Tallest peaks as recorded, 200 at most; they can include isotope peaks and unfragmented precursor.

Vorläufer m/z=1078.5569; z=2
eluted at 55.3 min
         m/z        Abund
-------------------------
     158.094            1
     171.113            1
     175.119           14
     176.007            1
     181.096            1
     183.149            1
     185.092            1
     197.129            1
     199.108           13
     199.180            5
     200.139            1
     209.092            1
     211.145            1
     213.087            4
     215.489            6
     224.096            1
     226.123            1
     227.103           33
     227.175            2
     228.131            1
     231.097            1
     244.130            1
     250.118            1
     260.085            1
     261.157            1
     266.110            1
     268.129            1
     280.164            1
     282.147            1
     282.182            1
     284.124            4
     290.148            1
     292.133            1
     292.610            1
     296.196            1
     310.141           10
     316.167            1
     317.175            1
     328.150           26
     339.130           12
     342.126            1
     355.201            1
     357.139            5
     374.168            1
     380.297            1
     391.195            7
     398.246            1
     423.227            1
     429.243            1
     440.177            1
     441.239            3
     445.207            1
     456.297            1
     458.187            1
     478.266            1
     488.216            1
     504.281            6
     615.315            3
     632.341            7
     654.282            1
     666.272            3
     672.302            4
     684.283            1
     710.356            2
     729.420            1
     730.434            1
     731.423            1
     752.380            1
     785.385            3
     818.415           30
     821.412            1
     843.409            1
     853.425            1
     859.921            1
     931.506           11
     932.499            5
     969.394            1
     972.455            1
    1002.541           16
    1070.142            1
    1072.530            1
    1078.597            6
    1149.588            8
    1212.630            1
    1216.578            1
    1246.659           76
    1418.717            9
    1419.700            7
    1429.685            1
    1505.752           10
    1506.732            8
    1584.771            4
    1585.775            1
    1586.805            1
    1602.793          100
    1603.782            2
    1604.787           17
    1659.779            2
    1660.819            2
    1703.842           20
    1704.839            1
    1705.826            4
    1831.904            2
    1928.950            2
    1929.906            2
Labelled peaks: 158.094 [y1-17]; 171.113 [TP-28 internal]; 175.119 [y1]; 181.096 [TP-18 internal]; 183.149 [LP-28 internal]; 185.092 [PS internal]; 199.108 [TP internal]; 199.180 [a2]; 209.092 [PE-18 internal]; 211.145 [LP internal]; 213.087 [ET-18 internal]; 227.103 [PE internal]; 227.175 [b2]; 231.097 [ET internal]; 290.148 [y2]; 310.141 [PET-18 internal]; 316.167 [PFA internal]; 328.150 [PET internal]; 339.130 [PSD[Carbamidomethyl]-18 internal]; 357.139 [PSD[Carbamidomethyl] internal]; 374.168 [y3-17]; 391.195 [y3]; 441.239 [LPET internal]; 458.187 [TPSD[Carbamidomethyl] internal]; 488.216 [D[Carbamidomethyl]PFA internal]; 504.281 [y4]; 615.315 [y5-17]; 632.341 [y5]; 672.302 [PSD[Carbamidomethyl]PFA internal]; 684.283 [PETPSD[Carbamidomethyl] internal]; 818.415 [y6]; 843.409 [y14-18^2]; 931.506 [y7]; 1002.541 [y8]; 1149.588 [y9]; 1246.659 [y10]; 1418.717 [y11]; 1505.752 [y12]; 1584.771 [y13-18]; 1585.775 [y13-18+i]; 1602.793 [y13]; 1703.842 [y14]; 1704.839 [y14+i]; 1929.906 [y16]
Interpretation: LLPETPSD[Carbamidomethyl]PFAIWQITDR (0.90)
Modified residues: carbamidomethylation on D8; Mass error: +2.0 ppm; Matched intensity: 79%; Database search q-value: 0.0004

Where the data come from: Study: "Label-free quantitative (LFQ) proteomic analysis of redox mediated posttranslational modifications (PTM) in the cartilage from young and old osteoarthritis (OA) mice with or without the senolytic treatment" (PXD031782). This one is from Mus musculus. Sample details: strain: C57BL/6; material: knee joint cartilage; health: osteoarthritis (anterior cruciate ligament transection). Proteolysis was carried out with trypsin. The mass spectrometer was Q Exactive HF.